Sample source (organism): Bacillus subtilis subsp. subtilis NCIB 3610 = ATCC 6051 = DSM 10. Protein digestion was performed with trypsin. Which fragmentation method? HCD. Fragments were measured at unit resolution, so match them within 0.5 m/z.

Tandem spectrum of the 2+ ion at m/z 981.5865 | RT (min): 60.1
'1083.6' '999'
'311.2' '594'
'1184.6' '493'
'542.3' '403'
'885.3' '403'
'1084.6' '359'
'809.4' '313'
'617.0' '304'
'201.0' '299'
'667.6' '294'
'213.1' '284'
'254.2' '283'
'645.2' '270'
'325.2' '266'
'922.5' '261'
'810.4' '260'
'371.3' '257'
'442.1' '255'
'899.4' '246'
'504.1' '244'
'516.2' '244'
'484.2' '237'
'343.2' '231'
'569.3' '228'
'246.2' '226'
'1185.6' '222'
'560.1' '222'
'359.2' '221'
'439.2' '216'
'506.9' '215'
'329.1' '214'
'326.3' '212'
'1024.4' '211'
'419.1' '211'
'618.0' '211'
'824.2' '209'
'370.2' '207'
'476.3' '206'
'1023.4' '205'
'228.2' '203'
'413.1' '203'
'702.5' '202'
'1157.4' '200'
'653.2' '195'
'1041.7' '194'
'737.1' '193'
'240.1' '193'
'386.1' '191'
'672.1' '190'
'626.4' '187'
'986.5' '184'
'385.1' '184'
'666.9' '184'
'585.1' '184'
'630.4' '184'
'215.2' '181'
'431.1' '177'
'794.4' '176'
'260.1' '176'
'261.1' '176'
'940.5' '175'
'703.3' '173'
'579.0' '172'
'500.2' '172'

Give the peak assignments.
542.3: b5-NH3 or y5-NH3; 809.4: b7; 201.0: b2; 922.5: b8; 246.2: y2; 359.2: y3; 1023.4: b9; 228.2: y2-H2O; 413.1: b4-H2O; 702.5: y13 2+ or b13 2+; 630.4: y6; 431.1: b4

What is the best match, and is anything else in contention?
SLTEQLHITPLVASLLVK, probability 0.99